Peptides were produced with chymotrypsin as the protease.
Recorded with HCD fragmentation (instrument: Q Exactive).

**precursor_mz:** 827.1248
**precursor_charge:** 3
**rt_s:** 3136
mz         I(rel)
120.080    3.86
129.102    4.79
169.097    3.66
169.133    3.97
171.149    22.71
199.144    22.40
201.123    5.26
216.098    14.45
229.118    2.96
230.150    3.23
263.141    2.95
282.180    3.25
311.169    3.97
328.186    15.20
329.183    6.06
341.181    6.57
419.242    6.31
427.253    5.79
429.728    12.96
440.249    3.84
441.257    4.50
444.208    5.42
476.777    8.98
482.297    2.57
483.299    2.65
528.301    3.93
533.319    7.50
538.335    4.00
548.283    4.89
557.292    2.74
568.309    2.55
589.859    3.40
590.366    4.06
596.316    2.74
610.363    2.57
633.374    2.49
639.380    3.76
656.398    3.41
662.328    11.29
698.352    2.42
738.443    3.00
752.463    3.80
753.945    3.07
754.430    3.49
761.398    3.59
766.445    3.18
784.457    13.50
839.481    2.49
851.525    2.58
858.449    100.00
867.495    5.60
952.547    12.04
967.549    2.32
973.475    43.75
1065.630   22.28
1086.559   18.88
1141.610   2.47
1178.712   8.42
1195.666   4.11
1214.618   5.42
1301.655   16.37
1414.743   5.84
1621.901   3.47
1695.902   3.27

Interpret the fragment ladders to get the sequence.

Precursor m/z 827.1248 at 3+ works out to 2478.353 Da neutral mass.

Reading the y ions from the C-terminus, with water plus a proton (19.018) as the start:
y2 263.141: +244.123 = possibly F + P, or L/I + M
y3 419.242: +156.101 = R
y4 548.283: +129.041 = E
y5 662.328: +114.045 = N
y6 761.398: +99.070 = V
y7 858.449: +97.051 = P
y8 973.475: +115.026 = D
y9 1086.559: +113.084 = L/I
y10 1214.618: +128.059 = Q
y11 1301.655: +87.037 = S
y12 1414.743: +113.088 = L/I
y? 1695.902: +281.159 = a gap, not read here
MH+ minus the last y ion: 783.46 = a gap, not read here

The b-ion series, read from the N-terminus, with a start of 1.007 (one proton):
b2 199.144: +198.137 = perhaps V + V
b3 328.186: +129.042 = E
b4 427.253: +99.067 = V
b5 528.301: +101.048 = T
b6 656.398: +128.097 = K
b7 784.457: +128.059 = Q
b9 952.547: +168.090 = possibly A + P
b10 1065.630: +113.083 = L/I
b11 1178.712: +113.082 = L/I
b? 1621.901: +443.189 = a gap, not read here

Putting the steps together: [198.137]EVTKQ[168.090]LLSQLDPVNER[244.123]. This is not a full sequence. I and L are not distinguished.

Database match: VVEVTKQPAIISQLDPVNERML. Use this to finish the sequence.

198.137 Da is VV, whose residues add up to 198.137.
168.090 Da is PA, whose residues add up to 168.090.
244.123 Da is ML, whose residues add up to 244.125.
Whole peptide: calculated 2478.352 Da, measured 2478.353.

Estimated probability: 0.99
Peak identities: 169.097 internal PA, 171.149 a2, 199.144 b2, 201.123 internal VT, 216.098 internal SQ, 229.118 internal VE, 230.150 internal TK, 263.141 y2, 282.180 internal PAI, 311.169 internal PVN, 328.186 b3, 329.183 internal ISQ, 419.242 y3, 427.253 b4, 429.728 y7^2, 441.257 b8^2, 444.208 internal SQLD, 476.777 b9^2, 482.297 internal PAIIS, 528.301 b5, 533.319 b10^2, 548.283 y4, 589.859 b11^2, 590.366 b11^2 13C, 596.316 internal PVNER, 633.374 b12^2, 639.380 b6-NH3, 656.398 b6, 662.328 y5, 753.945 b14^2, 761.398 y6, 766.445 b7-H2O, 784.457 b7, 858.449 y7, 952.547 b9, 973.475 y8, 1065.630 b10, 1086.559 y9, 1178.712 b11, 1214.618 y10, 1301.655 y11, 1414.743 y12, 1621.901 b15, 1695.902 y15